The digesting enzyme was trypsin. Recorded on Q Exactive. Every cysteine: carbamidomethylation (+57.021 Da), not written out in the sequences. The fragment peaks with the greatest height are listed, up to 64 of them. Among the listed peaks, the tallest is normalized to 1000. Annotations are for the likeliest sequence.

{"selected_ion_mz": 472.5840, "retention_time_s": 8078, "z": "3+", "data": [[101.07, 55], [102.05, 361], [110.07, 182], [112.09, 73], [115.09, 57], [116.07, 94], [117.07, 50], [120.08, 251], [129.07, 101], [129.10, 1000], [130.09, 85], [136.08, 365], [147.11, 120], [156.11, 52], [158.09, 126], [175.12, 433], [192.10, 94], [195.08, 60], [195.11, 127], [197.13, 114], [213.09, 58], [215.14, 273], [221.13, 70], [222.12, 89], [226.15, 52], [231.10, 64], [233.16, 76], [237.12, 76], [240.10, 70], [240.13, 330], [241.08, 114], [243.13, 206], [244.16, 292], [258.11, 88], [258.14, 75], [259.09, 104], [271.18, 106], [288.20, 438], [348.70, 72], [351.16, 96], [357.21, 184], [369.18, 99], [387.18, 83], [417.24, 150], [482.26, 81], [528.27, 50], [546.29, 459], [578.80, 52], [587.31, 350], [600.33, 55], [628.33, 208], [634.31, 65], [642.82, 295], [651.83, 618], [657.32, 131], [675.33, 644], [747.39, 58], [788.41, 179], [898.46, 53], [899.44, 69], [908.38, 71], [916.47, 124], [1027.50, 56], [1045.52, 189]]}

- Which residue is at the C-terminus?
  It is arginine (R).

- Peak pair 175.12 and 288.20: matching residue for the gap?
  Gap 113.08: leucine or isoleucine (L/I), residue mass 113.08.

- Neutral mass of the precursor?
  First m/z − 1.00728, then × 3: 1414.730 Da.

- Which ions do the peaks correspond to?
  101.07 Q immonium
102.05 E immonium
112.09 R-NH3 immonium
158.09 y1-NH3
175.12 y1
215.14 a2
231.10 int. EE-CO
240.10 int. EQ-H2O
240.13 int. EK-H2O
241.08 int. EE-H2O
243.13 b2
258.11 int. EQ
258.14 int. EK
259.09 int. EE
271.18 y2-NH3
288.20 y2
369.18 int. EKE-H2O
387.18 int. EKE
417.24 y3
482.26 b4-H2O
528.27 y4-H2O
546.29 y4
578.80 y9-NH3(2+)
587.31 y9(2+)
600.33 a5
628.33 b5
642.82 y10-H2O(2+)
651.83 y10(2+)
657.32 y5-H2O
675.33 y5
788.41 y6
898.46 y7-H2O
899.44 y7-NH3
916.47 y7
1027.50 y8-H2O
1045.52 y8

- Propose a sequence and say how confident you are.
  IEKEQIEEELR
How sure: 99%

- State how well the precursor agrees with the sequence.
  A theoretical m/z of 472.5841 puts the error at -0.1 ppm.

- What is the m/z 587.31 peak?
  Peak m/z 587.31 -> y9(2+): the last 9 residues (KEQIEEELR), charge 2+.

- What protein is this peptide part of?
  Bm3455, isoform b (Bm3455, A0A1I9GCS5), residues 756 to 766 (shared; other genes: 3).